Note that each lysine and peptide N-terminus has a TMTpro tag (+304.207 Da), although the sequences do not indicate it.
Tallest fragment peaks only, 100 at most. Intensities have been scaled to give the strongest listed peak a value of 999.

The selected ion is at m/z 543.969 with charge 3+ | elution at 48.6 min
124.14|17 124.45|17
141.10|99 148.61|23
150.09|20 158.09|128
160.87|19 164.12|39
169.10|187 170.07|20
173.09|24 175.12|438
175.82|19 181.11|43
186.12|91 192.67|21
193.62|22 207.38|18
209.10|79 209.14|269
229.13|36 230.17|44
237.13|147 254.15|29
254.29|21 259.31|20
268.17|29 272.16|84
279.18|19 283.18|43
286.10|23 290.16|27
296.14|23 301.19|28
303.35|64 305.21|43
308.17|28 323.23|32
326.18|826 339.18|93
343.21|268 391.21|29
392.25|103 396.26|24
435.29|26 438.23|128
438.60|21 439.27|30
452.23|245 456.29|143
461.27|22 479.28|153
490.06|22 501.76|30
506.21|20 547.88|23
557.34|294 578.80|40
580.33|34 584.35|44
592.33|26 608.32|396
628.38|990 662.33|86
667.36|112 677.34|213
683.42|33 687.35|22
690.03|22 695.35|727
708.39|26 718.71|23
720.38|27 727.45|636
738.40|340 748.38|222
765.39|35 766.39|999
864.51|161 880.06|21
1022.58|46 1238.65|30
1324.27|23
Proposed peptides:
- SSESAHVATLPAR (prob. 0.99)
Mods: only the fixed ones
Intensity explained: 86%
Cleavages seen: 11 of 12
Protein: Spectrin beta chain, non-erythrocytic 2 (Sptbn2, Q9QWN8)
Protein positions: 2199-2211
Neutral mass: 1628.885 Da
Fragment annotation:
175.12 → y(1)
343.21 → y(3)
456.29 → y(4)
557.34 → y(5)
628.38 → y(6)
727.45 → y(7)
864.51 → y(8)
1022.58 → y(10)
1238.65 → y(12)
392.25 → b(1)
479.28 → b(2)
608.32 → b(3)
695.35 → b(4)
766.39 → b(5)
452.23 → b(6)(2+)
501.76 → b(7)(2+)
158.09 → y(1)-NH3
229.13 → y(2)-NH3
326.18 → y(3)-NH3
439.27 → y(4)-NH3
461.27 → b(2)-H2O
677.34 → b(4)-H2O
748.38 → b(5)-H2O
578.80 → b(9)-H2O(2+)
580.33 → a(3)
667.36 → a(4)
738.40 → a(5)
141.10 → int. PA-CO
169.10 → int. PA
173.09 → int. AT
181.11 → int. AH-CO
209.10 → int. AH
209.14 → int. HV-CO
237.13 → int. HV
254.15 → int. VAT-H2O
272.16 → int. VAT
296.14 → int. SAH
308.17 → int. AHV
305.21 → whole tag

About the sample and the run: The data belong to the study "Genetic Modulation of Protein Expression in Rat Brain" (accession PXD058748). Organism of origin: Rattus norvegicus. Sample details: material: whole brain. Digest: trypsin. The spectra come from Orbitrap Fusion, and fragmentation was by HCD.